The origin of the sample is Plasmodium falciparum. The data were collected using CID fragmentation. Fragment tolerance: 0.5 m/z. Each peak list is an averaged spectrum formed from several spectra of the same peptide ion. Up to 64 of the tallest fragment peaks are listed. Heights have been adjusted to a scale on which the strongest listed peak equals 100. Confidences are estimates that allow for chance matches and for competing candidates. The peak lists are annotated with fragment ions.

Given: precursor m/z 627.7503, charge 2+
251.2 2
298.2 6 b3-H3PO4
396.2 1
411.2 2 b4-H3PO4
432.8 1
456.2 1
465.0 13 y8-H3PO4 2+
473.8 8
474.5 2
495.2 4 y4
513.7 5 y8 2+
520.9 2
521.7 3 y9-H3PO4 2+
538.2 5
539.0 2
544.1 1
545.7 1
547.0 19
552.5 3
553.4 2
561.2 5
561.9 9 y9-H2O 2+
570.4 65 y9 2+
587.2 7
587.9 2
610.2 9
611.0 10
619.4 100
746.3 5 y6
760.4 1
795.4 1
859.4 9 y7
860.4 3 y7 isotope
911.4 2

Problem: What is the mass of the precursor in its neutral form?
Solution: First m/z − 1.00728, then × 2: 1253.486 Da.

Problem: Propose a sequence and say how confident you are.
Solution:
- NNS(ph)INHSM(ox)NK | 0.99

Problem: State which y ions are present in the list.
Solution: y4, y6, y7, y8 and y9.